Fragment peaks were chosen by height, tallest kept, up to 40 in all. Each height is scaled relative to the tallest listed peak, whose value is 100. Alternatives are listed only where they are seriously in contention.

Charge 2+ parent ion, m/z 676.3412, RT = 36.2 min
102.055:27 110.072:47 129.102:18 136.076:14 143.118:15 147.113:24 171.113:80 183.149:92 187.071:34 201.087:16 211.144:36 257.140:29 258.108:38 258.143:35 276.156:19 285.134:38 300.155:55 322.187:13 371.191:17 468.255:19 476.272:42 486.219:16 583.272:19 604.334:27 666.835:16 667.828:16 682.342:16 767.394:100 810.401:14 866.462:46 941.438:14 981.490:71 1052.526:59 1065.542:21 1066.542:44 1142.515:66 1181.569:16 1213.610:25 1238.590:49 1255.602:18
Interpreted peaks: 147.113 y1 | 276.156 y2 | 476.272 y4 | 604.334 y5 | 767.394 y6 | 866.462 y7 | 981.490 y8 | 1052.526 y9 | 1181.569 y10 | 1238.590 y11 | 171.113 b2 | 300.155 b3 | 371.191 b4 | 486.219 b5 | 129.102 y1-H2O | 258.143 y2-H2O | 143.118 a2 | 667.828 precursor-NH3 2+ | 187.071 int(GE) | 201.087 int(EA) | 258.108 int(GEA) | 102.055 imm. E | 136.076 imm. Y
Call: LGEADVYQSIEK (high, 99%)
Modified residues: none; Chemical formula: C59H94N14O22; Monoisotopic mass: 1350.6667 Da; Share of listed intensity explained: 61%; Backbone bonds with an ion: 10 of 11; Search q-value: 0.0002; Source protein: NADP-dependent oxidoreductase domain-containing protein (PSYICH_LOCUS8373, A0A9P0GEQ4); Taxon: Psylliodes chrysocephalus

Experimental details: The sample was taken from Psylliodes chrysocephalus. Sample conditions: material: whole body, adult females (pool of 4). Proteins were proteolysed with trypsin. Note that the data were acquired on Q Exactive with HCD fragmentation.